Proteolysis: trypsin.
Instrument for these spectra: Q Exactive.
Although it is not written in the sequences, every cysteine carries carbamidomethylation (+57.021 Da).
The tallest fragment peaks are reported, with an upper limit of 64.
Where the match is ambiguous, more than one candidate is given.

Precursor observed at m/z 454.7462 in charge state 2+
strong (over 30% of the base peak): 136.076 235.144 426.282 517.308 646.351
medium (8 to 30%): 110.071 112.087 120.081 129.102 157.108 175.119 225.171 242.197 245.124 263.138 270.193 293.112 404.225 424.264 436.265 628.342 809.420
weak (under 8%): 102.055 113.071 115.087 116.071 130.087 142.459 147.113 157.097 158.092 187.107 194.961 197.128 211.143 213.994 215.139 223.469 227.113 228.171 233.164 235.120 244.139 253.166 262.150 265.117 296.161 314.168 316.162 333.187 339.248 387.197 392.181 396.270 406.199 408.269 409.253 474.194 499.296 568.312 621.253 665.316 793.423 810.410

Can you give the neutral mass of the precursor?
Taking the proton mass 1.00728 off the m/z and then multiplying by 2 gives 907.478 Da.

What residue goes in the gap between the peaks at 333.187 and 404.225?
A residue mass of 71.037, that of alanine (A), matches the observed gap of 71.038.

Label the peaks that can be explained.
m/z 175.12: y1 +R
m/z 262.15: y2 +S
m/z 333.19: y3 +A
m/z 404.23: y4 +A
m/z 517.31: y5 +L
m/z 646.35: y6 +E
m/z 809.42: y7 +Y
m/z 263.14: b2 +VY
m/z 392.18: b3 +E
m/z 157.11: y1-H2O
m/z 158.09: y1-NH3
m/z 244.14: y2-H2O
m/z 316.16: y3-NH3
m/z 387.20: y4-NH3
m/z 499.30: y5-H2O
m/z 628.34: y6-H2O
m/z 235.14: a2
m/z 265.12: internal YE-CO
m/z 293.11: internal YE
m/z 296.16: internal ELA-H2O
m/z 314.17: internal ELA
m/z 406.20: internal YEL
m/z 102.06: immonium E
m/z 112.09: immonium R-NH3
m/z 136.08: immonium Y

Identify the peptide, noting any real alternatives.
VYELAASR
Confidence in the match: high, 99%
Other contenders: none

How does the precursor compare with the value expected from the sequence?
The calculated m/z equals 454.7454; accordingly, the error equals +1.7 ppm.

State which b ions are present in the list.
b2 and b3.

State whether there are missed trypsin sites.
There are none.